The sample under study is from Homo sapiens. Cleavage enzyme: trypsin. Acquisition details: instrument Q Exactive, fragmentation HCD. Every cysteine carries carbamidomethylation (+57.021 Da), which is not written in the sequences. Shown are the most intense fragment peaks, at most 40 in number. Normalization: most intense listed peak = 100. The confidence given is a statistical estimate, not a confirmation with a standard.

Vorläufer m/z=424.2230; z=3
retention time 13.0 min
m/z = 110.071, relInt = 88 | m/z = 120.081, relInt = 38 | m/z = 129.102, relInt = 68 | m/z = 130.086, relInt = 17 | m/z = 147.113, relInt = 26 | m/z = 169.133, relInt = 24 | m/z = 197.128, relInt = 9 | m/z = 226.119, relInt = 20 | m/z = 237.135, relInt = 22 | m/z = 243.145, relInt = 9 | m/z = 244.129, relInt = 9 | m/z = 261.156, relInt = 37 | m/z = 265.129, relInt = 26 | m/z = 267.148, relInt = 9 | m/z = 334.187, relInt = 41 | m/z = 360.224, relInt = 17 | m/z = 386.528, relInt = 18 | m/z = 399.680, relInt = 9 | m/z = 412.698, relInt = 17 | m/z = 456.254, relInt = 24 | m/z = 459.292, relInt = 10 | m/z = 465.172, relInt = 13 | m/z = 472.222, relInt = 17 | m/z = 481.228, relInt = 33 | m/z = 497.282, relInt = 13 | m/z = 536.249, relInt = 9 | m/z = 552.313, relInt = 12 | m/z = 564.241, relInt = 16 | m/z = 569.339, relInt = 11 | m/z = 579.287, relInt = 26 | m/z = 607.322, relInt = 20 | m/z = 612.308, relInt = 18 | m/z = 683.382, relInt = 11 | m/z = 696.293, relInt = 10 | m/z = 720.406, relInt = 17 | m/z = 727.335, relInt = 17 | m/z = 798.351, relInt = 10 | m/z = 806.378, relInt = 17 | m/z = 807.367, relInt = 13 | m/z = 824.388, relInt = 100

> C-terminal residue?
K, lysine.

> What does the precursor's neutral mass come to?
Mass (neutral) 1269.647 Da, computed as (m/z − 1.00728) × 3.

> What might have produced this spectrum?
IPVHPN[Deamidated]DHVNK
ID confidence: near certain, 99%

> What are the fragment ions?
110.071 [immonium H]; 129.102 [y1-H2O]; 130.086 [y1-NH3]; 147.113 [y1]; 169.133 [internal PV-CO]; 197.128 [internal PV]; 237.135 [internal VH]; 243.145 [y2-H2O]; 244.129 [y2-NH3]; 261.156 [y2]; 334.187 [internal PVH]; 360.224 [y3]; 386.528 [y10 3+]; 412.698 [y7 2+]; 465.172 [internal HPN[Deamidated]D]; 472.222 [y8-H2O 2+]; 481.228 [y8 2+]; 497.282 [y4]; 564.241 [internal PN[Deamidated]DHV]; 579.287 [y10 2+]; 612.308 [y5]; 727.335 [y6]; 806.378 [y7-H2O]; 807.367 [y7-NH3]; 824.388 [y7]